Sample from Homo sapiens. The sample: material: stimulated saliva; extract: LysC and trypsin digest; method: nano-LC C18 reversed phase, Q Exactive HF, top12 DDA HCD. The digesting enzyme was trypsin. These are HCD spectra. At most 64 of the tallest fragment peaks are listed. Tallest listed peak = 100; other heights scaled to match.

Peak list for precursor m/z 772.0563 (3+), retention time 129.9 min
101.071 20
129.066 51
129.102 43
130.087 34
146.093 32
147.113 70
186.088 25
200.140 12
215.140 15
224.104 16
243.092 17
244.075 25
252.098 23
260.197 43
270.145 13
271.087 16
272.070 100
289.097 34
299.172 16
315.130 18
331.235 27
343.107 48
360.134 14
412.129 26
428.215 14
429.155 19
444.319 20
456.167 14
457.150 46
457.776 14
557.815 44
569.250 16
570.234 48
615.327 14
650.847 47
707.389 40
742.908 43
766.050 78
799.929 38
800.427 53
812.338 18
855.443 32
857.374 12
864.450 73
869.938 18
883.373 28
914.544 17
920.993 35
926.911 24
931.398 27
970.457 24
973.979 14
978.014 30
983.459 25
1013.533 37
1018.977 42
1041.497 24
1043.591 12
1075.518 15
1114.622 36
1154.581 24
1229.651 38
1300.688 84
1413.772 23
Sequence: QC[Carbamidomethyl]ANLQN[Deamidated]AIADAEQRGELALK
Chance of being right: 55%
Other possibilities: QC[Carbamidomethyl]ANLQ[Deamidated]NAIADAEQRGELALK (confidence 45%)
Same sequence; the site is what is uncertain.
Protein match: Keratin, type II cytoskeletal 5 (KRT5, P13647) | Species: Homo sapiens
Fragment matches for the first candidate:
101.071 20 a1
129.066 51 n/a
129.102 43 y1-H2O
130.087 34 y1-NH3
146.093 32 n/a
147.113 70 y1
186.088 25 AN internal
200.140 12 n/a
215.140 15 n/a
224.104 16 n/a
243.092 17 n/a
244.075 25 n/a
252.098 23 n/a
260.197 43 y2
270.145 13 n/a
271.087 16 b2-H2O
272.070 100 b2-NH3
289.097 34 b2
299.172 16 ANL internal
315.130 18 QN[Deamidated]A internal
331.235 27 y3
343.107 48 b3-NH3
360.134 14 b3
412.129 26 n/a
428.215 14 LQN[Deamidated]A internal
429.155 19 n/a
444.319 20 y4
456.167 14 b4-H2O
457.150 46 b4-NH3
457.776 14 y8(2+)
557.815 44 y10(2+)
569.250 16 b5-H2O
570.234 48 b5-NH3
615.327 14 y11(2+)
650.847 47 y12(2+)
707.389 40 y13(2+)
742.908 43 y14(2+)
766.050 78 prec-H2O(3+)
799.929 38 n/a
800.427 53 y15(2+)
812.338 18 b7-H2O
855.443 32 y16-H2O(2+)
857.374 12 n/a
864.450 73 y16(2+)
869.938 18 n/a
883.373 28 b8-H2O
914.544 17 y8
920.993 35 y17(2+)
926.911 24 b17-H2O(2+)
931.398 27 n/a
970.457 24 n/a
973.979 14 n/a
978.014 30 y18(2+)
983.459 25 b18-H2O(2+)
1013.533 37 y19(2+)
1018.977 42 b19-H2O(2+)
1041.497 24 n/a
1043.591 12 y9
1075.518 15 b20-H2O(2+)
1114.622 36 y10
1154.581 24 n/a
1229.651 38 y11
1300.688 84 y12
1413.772 23 y13